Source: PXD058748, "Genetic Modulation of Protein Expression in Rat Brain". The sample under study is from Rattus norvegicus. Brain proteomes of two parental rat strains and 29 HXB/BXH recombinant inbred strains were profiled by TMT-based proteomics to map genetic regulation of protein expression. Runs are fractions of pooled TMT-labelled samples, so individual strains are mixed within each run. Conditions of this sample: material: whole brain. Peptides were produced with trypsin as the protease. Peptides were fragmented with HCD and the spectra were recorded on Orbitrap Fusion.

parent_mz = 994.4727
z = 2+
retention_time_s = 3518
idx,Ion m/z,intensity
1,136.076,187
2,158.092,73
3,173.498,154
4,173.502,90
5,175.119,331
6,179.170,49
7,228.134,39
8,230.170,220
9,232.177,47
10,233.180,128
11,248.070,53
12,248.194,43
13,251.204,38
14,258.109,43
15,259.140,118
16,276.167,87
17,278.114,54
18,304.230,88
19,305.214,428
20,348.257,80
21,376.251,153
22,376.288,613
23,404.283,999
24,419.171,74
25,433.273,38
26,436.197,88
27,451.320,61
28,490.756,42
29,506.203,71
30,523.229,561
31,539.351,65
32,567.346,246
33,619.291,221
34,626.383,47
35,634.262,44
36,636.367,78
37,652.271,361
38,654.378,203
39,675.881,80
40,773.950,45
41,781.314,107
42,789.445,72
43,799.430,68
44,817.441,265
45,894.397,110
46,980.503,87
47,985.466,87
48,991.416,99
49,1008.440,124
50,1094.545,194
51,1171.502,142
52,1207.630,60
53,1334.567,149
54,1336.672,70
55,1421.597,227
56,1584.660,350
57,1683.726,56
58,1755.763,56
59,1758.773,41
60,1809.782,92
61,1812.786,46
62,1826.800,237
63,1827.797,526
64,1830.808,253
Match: [TMTpro]-VYSYYNLEESC[Carbamidomethyl]TR
Certainty: 0.99
Could also be: -
Mods: a TMTpro tag on the N-terminus and carbamidomethylation on C11
Formula: C81[13C]7H131N19[15N]2O29S
Calculated mass: 1986.9318 Da
Cleavages seen: 12 of 12
Source protein: Complement C3 (C3, P01026)
Location: 1479-1491
Neutral mass: 1986.931 Da
Order taken from the database: none
Peak labels: b1+ (404.28); a1+ (376.29); y4+ (523.23); cleaved tag (305.21); y5+ (652.27); y12+ (1584.66); y1+ (175.12); b4+ (817.44); b2+ (567.35); y11+ (1421.60); b3+ (654.38); b6+ (1094.55); imm. Y (136.08); y10+ (1334.57); y9+ (1171.50); y8+ (1008.44); y2-NH3+ (259.14); y7+ (894.40); y6+ (781.31); y8-NH3+ (991.42); y3+ (436.20); y2+ (276.17); b5+ (980.50); prec-H2O++ (985.47); b3-H2O+ (636.37); y3-NH3+ (419.17); y1-NH3+ (158.09); a4+ (789.45); y4-NH3+ (506.20); b8+ (1336.67); b4-H2O+ (799.43); a2+ (539.35); b7+ (1207.63); internal YN (278.11); internal SC[Carbamidomethyl] (248.07); a3+ (626.38); y5-H2O+ (634.26); internal NL (228.13)